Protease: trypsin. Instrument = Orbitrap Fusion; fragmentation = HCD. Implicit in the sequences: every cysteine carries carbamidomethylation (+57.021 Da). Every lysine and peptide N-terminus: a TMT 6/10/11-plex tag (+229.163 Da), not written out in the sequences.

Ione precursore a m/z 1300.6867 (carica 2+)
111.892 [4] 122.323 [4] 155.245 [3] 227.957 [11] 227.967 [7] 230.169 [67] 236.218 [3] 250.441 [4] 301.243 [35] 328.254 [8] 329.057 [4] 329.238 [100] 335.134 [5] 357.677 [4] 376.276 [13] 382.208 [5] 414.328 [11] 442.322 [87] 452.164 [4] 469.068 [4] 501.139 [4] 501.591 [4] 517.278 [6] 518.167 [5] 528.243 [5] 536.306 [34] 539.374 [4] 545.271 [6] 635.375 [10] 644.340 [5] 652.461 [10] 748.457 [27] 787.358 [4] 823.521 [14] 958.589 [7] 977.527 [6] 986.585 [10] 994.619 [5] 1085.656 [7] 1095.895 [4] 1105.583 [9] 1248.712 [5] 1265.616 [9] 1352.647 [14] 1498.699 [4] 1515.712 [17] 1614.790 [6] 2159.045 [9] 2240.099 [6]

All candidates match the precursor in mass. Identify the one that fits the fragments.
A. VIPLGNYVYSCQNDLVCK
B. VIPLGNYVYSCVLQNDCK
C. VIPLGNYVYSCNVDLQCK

VIPLGNYVYSCQNDLVCK, candidate A. Tally of matched b and y ions: 19 for A, 16 for B and 16 for C.

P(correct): 99%
Ions assigned: 376.28: y1, 536.31: y2, 635.38: y3, 748.46: y4, 977.53: y6, 1105.58: y7, 1265.62: y8, 1352.65: y9, 1515.71: y10, 1614.79: y11, 2159.05: y16, 329.24: b1, 442.32: b2, 539.37: b3, 652.46: b4, 823.52: b6, 986.59: b7, 1085.66: b8, 1248.71: b9, 301.24: a1, 414.33: a2, 958.59: a7, 335.13: GNY internal, 382.21: PLGN internal, 518.17: CQND internal, 545.27: PLGNY internal, 644.34: PLGNYV internal, 230.17: tag ion